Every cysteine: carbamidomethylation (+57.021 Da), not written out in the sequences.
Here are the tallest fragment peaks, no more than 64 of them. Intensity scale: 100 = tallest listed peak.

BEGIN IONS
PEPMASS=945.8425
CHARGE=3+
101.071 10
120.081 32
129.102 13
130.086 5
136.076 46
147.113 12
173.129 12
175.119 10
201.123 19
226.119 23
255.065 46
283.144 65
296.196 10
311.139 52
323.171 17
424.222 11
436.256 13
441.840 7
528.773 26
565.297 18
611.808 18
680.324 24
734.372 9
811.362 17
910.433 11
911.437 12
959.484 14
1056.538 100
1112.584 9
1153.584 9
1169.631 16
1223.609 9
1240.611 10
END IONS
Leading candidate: YFLSSDKLQASLLSILPPQIEDMVK - strong
PTMs: none
Calculated mass: 2834.5140 Da
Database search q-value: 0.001
Peaks accounted for:
- immonium Q, 101.07
- immonium F, 120.08
- y1-H2O, 129.10
- y1-NH3, 130.09
- immonium Y, 136.08
- y1, 147.11
- LS-CO internal, 173.13
- LS internal, 201.12
- PQ internal, 226.12
- a2, 283.14
- b2, 311.14
- PPQ internal, 323.17
- b3, 424.22
- LPPQ internal, 436.26
- y9++, 528.77
- PPQIE internal, 565.30
- b11-H2O++, 611.81
- PPQIED internal, 680.32
- y6, 734.37
- y8, 959.48
- y9, 1056.54
- b10, 1153.58
- y10, 1169.63
- b11, 1240.61

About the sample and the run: Sample source (organism): Rattus norvegicus. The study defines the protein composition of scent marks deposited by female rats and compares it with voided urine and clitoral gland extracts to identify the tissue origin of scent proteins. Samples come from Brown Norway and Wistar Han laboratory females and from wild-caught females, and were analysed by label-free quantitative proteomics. Experimental condition: method: nanoLC-MS/MS, data-dependent acquisition, label-free. Proteolysis was carried out with trypsin.